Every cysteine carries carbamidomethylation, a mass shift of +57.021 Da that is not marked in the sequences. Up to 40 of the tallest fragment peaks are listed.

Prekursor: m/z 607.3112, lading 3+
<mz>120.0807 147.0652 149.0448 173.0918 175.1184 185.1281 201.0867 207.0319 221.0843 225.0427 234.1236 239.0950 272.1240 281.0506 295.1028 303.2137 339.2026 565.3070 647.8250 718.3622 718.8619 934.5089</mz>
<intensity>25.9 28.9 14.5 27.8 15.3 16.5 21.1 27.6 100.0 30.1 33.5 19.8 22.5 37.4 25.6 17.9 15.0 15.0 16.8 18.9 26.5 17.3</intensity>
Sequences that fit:
#1 EAALAAEETANALFDKR 90%
Mass error: +0.3 ppm; Share of listed intensity explained: 36%; Bonds covered: 7 of 16; Precursor neutral mass: 1818.912 Da
Interpreted peaks:
- 175.1184: y1
- 303.2137: y2
- 565.3070: y4
- 934.5089: y8
- 718.3622: y13++
- 201.0867: b2
- 272.1240: b3
- 173.0918: a2
- 120.0807: immonium F
- 718.8619: y13++ M+1

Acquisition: Experimental condition: material: biological traces on historical clothing; extract: SDS-PAGE single band, trypsin digest. The proteins were cleaved with trypsin. Instrument = Orbitrap Astral.